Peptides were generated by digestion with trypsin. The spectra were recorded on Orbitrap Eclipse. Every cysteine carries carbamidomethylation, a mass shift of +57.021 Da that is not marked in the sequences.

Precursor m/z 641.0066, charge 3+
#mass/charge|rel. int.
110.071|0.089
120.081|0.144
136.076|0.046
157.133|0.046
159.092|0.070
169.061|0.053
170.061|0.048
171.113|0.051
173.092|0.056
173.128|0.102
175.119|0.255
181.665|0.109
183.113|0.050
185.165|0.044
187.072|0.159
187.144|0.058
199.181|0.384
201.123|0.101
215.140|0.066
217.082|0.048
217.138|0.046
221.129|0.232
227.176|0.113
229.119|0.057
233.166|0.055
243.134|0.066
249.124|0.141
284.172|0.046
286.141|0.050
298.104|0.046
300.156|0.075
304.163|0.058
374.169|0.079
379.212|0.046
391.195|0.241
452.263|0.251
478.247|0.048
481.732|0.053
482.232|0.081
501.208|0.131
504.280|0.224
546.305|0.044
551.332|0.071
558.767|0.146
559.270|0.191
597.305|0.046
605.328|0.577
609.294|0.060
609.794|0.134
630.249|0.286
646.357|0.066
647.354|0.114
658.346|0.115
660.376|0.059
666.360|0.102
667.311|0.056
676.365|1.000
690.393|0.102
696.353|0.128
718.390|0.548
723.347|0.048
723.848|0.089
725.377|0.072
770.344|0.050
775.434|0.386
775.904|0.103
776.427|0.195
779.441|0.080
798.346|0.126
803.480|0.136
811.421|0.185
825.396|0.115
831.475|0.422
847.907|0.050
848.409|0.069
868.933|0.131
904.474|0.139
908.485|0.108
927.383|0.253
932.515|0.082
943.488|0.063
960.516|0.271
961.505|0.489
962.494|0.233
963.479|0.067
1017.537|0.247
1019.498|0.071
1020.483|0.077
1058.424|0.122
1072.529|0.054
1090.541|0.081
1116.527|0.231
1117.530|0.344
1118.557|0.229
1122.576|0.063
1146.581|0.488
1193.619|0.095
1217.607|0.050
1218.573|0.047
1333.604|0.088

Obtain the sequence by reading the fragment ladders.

Precursor m/z = 641.0066, charge = 3+, neutral mass = 1919.998 Da.

Series: y; read from: C-terminus; start: water plus a proton (19.018):
y1 175.119: +156.101 = R
y2 304.163: +129.044 = E
y3 391.195: +87.032 = S
y4 504.280: +113.085 = L/I
y5 605.328: +101.048 = T
y6 676.365: +71.037 = A
y7 775.434: +99.069 = V
y8 904.474: +129.040 = E
y9 961.505: +57.031 = G
y10 1090.541: +129.036 = E
From the final y ion to the full peptide (MH+): 830.46 = an unread stretch

Take a proton (1.007) as the start and read the b series from the N-terminus:
b? 546.305: +545.298 = an unread stretch
b? 647.354: +101.049 = T
b? 718.390: +71.036 = A
b? 831.475: +113.085 = L/I
b? 960.516: +129.041 = E
b? 1017.537: +57.021 = G
b? 1146.581: +129.044 = E

These steps get as far as {545.298}TALEGEVATLSER, leaving the gaps open. Leu and Ile weigh the same, so both are written L.

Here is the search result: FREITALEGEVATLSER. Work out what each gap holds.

FREI weighs 545.296, for the gap of 545.298.
Total: 1919.995 Da calculated, 1919.998 Da from the precursor.

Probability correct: 99%
Peaks accounted for:
120.081	imm(F)
169.061	int EG-H2O
171.113	int VA
173.092	int TA
173.128	int LS-CO
175.119	y1
183.113	int LS-H2O
187.072	int EG
187.144	int IT-CO
201.123	int LS
215.140	int IT
217.082	int SE
229.119	int EV
243.134	int EI
286.141	int GEV
300.156	int LEG
304.163	y2
374.169	y3-NH3
379.212	y7-H2O^2+
391.195	y3
504.280	y4
546.305	b4
605.328	y5
647.354	b5
676.365	y6
690.393	a6
718.390	b6
775.434	y7
803.480	a7
831.475	b7
904.474	y8
943.488	b8-NH3
960.516	b8
961.505	y9
1017.537	b9
1072.529	y10-H2O
1090.541	y10
1146.581	b10
Probable second peptide in the scan: LITFIDTPGHEAFTAMR, charge 3, m/z 640.66; its peaks: b2 227.176, y4 478.247, y6 696.353, y7 825.396, y10 1116.527